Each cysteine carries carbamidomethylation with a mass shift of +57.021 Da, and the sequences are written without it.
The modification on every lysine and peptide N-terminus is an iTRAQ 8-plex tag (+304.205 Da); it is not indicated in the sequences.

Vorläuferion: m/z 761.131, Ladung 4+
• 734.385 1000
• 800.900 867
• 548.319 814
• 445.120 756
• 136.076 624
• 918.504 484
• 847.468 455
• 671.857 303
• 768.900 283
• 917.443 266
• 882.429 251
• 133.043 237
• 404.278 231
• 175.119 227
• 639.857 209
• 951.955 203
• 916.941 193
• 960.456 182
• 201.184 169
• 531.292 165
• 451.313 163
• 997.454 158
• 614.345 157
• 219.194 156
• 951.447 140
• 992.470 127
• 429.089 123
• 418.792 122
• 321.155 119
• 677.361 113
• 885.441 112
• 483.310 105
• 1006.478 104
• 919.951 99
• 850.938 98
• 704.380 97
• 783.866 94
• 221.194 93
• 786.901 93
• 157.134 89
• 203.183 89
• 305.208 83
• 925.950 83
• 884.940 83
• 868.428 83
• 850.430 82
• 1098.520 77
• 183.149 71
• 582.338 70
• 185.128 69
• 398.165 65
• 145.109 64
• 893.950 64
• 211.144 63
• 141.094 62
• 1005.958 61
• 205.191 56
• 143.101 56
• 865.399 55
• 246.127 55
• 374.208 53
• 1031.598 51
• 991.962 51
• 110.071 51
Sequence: VKEM[+15.9949]DDEEYSCIALGEPLYR
Certainty: 0.99
Molecular formula: C118[13C]14H209N31[15N]2O44S2; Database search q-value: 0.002; Source protein: PRKCA-binding protein (Pick1, Q9EP80); Measured neutral mass: 3040.495 Da; Order taken from the database: M4-D5, P17-Y19
Fragment annotation:
mz,ion
133.043,imm. C(cam)
136.076,imm. Y
157.134,int IA-CO
175.119,y1
183.149,int PL-CO
185.128,int IA
211.144,int PL
305.208,tag ion
321.155,y2-NH3
374.208,int PLY
404.278,b1
418.792,b2 2+
483.310,b3 2+
531.292,y4-NH3
548.319,y4
614.345,b5 2+
671.857,b6 2+
677.361,y5
734.385,y6
800.900,b8 2+
847.468,y7
882.429,b9 2+
916.941,b10-H2O 2+
917.443,b10-NH3 2+
918.504,y8
925.950,b10 2+
997.454,b11-NH3 2+
1005.958,b11 2+
1031.598,y9

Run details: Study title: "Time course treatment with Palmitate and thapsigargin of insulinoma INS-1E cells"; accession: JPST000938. The sample is from Rattus rattus. Sample conditions: material: INS-1E insulinoma cells; strain: INS-1E. Protease for the digest: trypsin. Instrument: LTQ Orbitrap Velos (fragmentation by HCD).